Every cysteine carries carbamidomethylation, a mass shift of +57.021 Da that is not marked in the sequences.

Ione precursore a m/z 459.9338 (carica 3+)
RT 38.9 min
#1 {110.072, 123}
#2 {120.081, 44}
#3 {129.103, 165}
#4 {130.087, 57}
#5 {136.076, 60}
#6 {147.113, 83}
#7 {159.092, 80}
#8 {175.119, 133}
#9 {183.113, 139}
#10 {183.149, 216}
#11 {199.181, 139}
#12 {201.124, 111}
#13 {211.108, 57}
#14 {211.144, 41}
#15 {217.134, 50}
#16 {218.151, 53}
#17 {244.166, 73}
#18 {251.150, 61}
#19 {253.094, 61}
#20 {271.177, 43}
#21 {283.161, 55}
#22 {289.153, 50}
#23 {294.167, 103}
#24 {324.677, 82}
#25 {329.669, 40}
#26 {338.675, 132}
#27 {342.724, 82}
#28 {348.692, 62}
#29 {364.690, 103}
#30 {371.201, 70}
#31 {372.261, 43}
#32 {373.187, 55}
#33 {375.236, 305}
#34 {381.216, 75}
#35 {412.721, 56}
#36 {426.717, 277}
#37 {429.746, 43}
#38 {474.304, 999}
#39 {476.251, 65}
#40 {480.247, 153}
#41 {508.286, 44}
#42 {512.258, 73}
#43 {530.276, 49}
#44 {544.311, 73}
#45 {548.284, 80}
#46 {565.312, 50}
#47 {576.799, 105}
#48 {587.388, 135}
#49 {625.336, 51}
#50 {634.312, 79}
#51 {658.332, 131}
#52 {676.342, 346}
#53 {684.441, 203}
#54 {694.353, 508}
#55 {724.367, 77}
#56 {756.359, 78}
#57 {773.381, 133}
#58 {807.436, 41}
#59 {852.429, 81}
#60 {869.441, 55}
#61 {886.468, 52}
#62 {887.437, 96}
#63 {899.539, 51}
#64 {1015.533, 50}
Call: [Acetyl]-SVLHSQPIVSIR, probability 99%
Formula: C61H104N18O18
Calculated mass: 1376.7776 Da
Mass error: +1.4 ppm
Organism: Homo sapiens
Precursor neutral mass: 1376.780 Da
Stretches of unproven order: S1-H4, S5-Q6, S10-I11
Ion assignments: 474.30 y(4), 694.35 b(6), 676.34 b(6)-18, 375.24 y(3), 183.15 int PI-28, 684.44 y(6), 587.39 y(5), 175.12 y(1), 338.68 b(6)-18^2+, 110.07 imm H, 201.12 a(2), 342.72 y(6)^2+, 548.28 b(5)-18, 251.15 int LH, 211.11 b(2)-18, 899.54 y(8), 271.18 y(2)-17, 211.14 int PI

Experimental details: This one is from Homo sapiens. Proteins were proteolysed with trypsin. Frag. method: HCD.